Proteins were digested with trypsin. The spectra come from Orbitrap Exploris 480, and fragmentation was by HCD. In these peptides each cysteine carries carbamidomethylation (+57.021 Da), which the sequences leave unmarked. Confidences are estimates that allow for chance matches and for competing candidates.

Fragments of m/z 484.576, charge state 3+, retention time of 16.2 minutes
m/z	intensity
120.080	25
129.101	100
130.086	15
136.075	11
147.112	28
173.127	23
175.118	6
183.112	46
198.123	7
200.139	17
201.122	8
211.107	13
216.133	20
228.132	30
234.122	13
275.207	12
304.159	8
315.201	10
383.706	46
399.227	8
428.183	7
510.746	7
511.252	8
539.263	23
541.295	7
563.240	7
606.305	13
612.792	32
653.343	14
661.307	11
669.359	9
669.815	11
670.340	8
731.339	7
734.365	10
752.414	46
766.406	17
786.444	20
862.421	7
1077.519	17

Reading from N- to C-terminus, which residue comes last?
K, lysine.

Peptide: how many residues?
A total of 13 residues.

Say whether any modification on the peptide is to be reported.
No.

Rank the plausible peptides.
LNFGGTQQSDEKK
Chance of being right: 99%
Not ruled out: none

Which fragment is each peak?
120.080 F immonium | 129.101 y1-H2O | 130.086 y1-NH3 | 147.112 y1 | 200.139 a2 | 211.107 b2-NH3 | 228.132 b2 | 275.207 y2 | 510.746 y9^2 | 511.252 y9^2 iso1 | 539.263 y10^2 | 606.305 y5 | 612.792 y11^2 | 661.307 y12-NH3^2 | 669.815 y12^2 | 734.365 y6 | 862.421 y7 | 1077.519 y10

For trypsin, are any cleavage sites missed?
Count: 1. Location: after K12.

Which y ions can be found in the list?
y1, y2, y5, y6, y7, y9, y10, y11 and y12.

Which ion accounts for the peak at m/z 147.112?
m/z 147.112 is labelled y1, which refers to the last residue (K), charge 1+.

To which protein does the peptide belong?
WDHD1/CFT4 second beta-propeller domain-containing protein (ctf-4, Q19520), residues 1001 to 1013.